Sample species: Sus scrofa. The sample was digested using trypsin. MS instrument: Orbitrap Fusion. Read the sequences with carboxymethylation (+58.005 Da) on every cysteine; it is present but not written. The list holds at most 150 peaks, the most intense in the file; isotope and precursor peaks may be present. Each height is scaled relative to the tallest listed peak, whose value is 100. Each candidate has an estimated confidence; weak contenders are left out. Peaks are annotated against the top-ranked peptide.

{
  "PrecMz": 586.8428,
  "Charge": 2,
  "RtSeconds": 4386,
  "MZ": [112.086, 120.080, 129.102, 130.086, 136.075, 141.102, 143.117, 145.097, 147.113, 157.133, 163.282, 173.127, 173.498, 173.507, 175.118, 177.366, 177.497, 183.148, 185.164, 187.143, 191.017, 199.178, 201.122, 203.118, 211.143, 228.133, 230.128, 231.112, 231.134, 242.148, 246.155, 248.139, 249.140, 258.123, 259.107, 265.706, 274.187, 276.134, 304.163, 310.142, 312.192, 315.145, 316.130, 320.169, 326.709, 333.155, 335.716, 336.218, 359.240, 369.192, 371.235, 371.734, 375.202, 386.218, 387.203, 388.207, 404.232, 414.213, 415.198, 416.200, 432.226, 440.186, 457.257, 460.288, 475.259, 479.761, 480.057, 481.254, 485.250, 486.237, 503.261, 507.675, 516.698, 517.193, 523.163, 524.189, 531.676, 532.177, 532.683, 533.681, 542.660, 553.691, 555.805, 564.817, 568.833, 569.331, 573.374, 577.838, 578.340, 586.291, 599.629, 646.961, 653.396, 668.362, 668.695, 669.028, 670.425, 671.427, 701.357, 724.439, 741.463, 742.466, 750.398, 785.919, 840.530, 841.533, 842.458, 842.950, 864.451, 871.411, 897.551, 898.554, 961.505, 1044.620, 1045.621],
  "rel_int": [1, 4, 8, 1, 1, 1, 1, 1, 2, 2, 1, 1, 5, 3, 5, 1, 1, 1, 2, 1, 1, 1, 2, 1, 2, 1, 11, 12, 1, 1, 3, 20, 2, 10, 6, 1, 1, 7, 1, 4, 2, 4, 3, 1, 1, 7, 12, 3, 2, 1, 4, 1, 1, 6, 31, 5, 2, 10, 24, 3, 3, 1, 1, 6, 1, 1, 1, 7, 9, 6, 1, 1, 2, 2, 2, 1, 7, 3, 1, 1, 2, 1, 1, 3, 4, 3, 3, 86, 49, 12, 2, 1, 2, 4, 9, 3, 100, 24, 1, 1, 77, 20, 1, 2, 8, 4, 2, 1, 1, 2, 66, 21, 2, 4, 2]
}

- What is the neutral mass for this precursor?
  With 1.00728 as the proton mass, (m/z − 1.00728) × 2 = 1171.671 Da.

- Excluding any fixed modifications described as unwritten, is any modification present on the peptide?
  The answer is no.

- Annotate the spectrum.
  y1 175.118; y2 246.155; y3 359.240; y4 460.288; y5 573.374; y6 670.425; y6²⁺ 335.716; y7 741.463; y7²⁺ 371.235; y8 840.530; y9 897.551; y10 1044.620; b2 276.134; b3 333.155; b4 432.226; b5 503.261; y6-NH3 653.396; y6-H2O²⁺ 326.709; y7-NH3 724.439; b2-H2O 258.123; b2-NH3 259.107; b3-H2O 315.145; b3-NH3 316.130; b4-H2O 414.213; b4-NH3 415.198; b5-H2O 485.250; b5-NH3 486.237; a2 248.139; a4 404.232; prec-H2O²⁺ 577.838; int. PL-CO 183.148; int. PL 211.143; int. GVA 228.133; int. FGV 304.163; int. PLT 312.192; int. FGVA 375.202; imm. R-NH3 112.086; imm. F 120.080; a2+i 249.140; y6²⁺+i 336.218; y7²⁺+i 371.734; b4-NH3+i 416.200; prec-H2O²⁺+i 578.340; y6+i 671.427; y7+i 742.466; y8+i 841.533; y9+i 898.554; y10+i 1045.621

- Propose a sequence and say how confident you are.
  QFGVAPLTIAR - 0.99

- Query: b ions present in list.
  b2, b3, b4 and b5.

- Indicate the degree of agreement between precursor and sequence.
  Theoretical m/z 586.8429; mass error -0.3 ppm.

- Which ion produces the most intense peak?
  Peak at m/z 670.425, assigned y6: the last 6 residues (PLTIAR), charge 1+.

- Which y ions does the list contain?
  y1, y2, y3, y4, y5, y6, y7, y8, y9 and y10.